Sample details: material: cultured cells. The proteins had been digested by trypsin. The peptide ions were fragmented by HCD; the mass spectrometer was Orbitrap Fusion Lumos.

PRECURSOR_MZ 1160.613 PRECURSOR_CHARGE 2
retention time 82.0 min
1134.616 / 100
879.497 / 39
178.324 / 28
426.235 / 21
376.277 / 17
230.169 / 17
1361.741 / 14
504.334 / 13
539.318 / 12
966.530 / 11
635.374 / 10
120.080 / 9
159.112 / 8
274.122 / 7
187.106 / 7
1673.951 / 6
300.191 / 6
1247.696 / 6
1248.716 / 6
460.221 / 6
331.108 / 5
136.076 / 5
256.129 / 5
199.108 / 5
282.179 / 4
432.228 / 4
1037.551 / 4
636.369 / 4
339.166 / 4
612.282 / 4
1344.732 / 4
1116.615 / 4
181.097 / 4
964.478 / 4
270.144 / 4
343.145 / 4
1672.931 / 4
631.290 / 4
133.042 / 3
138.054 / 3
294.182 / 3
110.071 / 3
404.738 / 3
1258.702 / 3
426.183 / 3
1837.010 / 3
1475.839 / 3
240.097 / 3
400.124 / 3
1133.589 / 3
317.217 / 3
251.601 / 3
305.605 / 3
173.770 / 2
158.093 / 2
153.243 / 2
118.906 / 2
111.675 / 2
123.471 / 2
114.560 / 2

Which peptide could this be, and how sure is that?
SVLC[+57.0215]STPTINIPASPFMQK[+229.1629]
Conf.: 99%

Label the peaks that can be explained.
immonium F (120.080); immonium C(cam) (133.042); a2 (159.112); internal TP-H2O (181.097); b2 (187.106); internal TP (199.108); intact tag (230.169); internal PAS (256.129); internal LC[+57.0215] (274.122); b3-H2O (282.179); b3 (300.191); y1 (376.277); internal PTIN (426.235); a4 (432.228); b4 (460.221); y2 (504.334); internal PTINI (539.318); internal PASPFM (631.290); y3 (635.374); internal PTINIP (636.369); y5 (879.497); y6 (966.530); y7 (1037.551); y8-H2O (1116.615); y8 (1134.616); y9 (1247.696); y10-NH3 (1344.732); y10 (1361.741); y13 (1672.931)

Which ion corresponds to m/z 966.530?
The identity of the m/z 966.530 peak is y6: the last 6 residues (SPFMQK), charge 1+.